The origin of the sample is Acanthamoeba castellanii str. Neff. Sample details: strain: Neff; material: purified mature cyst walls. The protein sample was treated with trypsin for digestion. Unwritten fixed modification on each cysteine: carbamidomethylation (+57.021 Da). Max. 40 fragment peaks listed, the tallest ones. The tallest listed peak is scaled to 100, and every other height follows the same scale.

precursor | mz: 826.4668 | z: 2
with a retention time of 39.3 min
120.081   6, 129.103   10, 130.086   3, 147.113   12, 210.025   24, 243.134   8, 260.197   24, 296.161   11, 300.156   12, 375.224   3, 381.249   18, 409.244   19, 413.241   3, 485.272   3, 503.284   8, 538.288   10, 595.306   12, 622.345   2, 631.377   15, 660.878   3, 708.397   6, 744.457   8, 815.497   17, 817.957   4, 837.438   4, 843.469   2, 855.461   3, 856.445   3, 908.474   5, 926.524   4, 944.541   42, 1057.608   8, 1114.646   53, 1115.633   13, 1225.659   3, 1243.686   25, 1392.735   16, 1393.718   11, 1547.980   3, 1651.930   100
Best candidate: (-17.03)-QALLEGIEAIKQDIK [0.99]
PTMs: cyclisation to pyroglutamate on the N-terminus | Elemental formula: C74H126N18O24 | Mass error: -0.1 ppm | Matched intensity: 85% | Measured neutral mass: 1650.919 Da
Labelled peaks:
120.081   6 [unknown], 129.103   10 [y1-18], 130.086   3 [y1-17], 147.113   12 [y1], 210.025   24 [unknown], 243.134   8 [internal-LE], 260.197   24 [y2], 296.161   11 [b3], 300.156   12 [internal-LEG], 375.224   3 [y3], 381.249   18 [a4], 409.244   19 [b4], 413.241   3 [internal-LLEG], 485.272   3 [y4-18], 503.284   8 [y4], 538.288   10 [b5], 595.306   12 [b6], 622.345   2 [y11^2], 631.377   15 [y5], 660.878   3 [unknown], 708.397   6 [b7], 744.457   8 [y6], 815.497   17 [y7], 817.957   4 [precursor-17^2], 837.438   4 [b8], 843.469   2 [unknown], 855.461   3 [unknown], 856.445   3 [unknown], 908.474   5 [b9], 926.524   4 [y8-18], 944.541   42 [y8], 1057.608   8 [unknown], 1114.646   53 [y10], 1115.633   13 [unknown], 1225.659   3 [unknown], 1243.686   25 [y11], 1392.735   16 [b13], 1393.718   11 [unknown], 1547.980   3 [unknown], 1651.930   100 [precursor]